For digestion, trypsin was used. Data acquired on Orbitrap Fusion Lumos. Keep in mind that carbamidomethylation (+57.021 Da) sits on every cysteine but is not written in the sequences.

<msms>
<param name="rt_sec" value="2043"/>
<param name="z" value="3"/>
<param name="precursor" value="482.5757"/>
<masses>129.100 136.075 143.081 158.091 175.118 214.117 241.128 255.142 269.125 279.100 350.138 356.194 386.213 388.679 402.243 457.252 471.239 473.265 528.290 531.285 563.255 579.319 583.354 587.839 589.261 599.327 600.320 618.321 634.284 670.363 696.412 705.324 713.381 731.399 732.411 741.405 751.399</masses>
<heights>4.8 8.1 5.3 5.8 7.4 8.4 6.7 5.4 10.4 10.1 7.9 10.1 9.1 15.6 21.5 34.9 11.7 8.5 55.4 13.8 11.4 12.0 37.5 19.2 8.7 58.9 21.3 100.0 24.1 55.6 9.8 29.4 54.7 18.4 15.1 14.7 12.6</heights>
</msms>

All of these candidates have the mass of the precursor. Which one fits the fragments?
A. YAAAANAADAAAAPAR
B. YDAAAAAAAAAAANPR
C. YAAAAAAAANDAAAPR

Answer: B
In terms of matched b and y ions, the counts are 1 for A, 12 for B and 2 for C.

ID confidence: high
Labelled peaks:
mz,ion
136.075,Imm-Y
143.081,AA internal
158.091,y1-NH3
175.118,y1
214.117,AAA internal
255.142,y2-NH3
279.100,b2
350.138,b3
386.213,y3
457.252,y4
528.290,y5
563.255,b6
599.327,y6
634.284,b7
670.363,y7
705.324,b8
741.405,y8